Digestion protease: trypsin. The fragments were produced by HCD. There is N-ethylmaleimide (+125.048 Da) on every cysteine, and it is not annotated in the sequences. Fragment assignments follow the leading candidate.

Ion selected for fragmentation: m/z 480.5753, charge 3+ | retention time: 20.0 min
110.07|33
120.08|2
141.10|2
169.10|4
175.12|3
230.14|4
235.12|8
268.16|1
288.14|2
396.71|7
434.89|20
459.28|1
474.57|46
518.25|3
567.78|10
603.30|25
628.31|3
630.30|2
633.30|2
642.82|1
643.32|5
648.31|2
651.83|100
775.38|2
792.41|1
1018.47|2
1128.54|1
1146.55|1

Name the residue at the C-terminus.
R, arginine.

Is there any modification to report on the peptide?
No, there is none to report.

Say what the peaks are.
y1 +R (175.12), y3 +QR (459.28), y3^2 (230.14), y6 +FGE (792.41), y6^2 (396.71), y8^2 +NE (518.25), y9^2 +V (567.78), y10^2 +A (603.30), y11^2 +P (651.83), y11^3 (434.89), b2 +HP (235.12), b6 (648.31), b11^2 (633.30), y5-17 (628.31), y6-17 (775.38), y8-17 (1018.47), y11-18^2 (642.82), y11-17^2 (643.32), b3-18 (288.14), b6-18 (630.30), parent-18^3 (474.57), internal PA-28 (141.10), internal PA (169.10), internal PAV (268.16), imm H (110.07), imm F (120.08)

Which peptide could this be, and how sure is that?
HPAVNEFGEQRR
Confidence in the match: high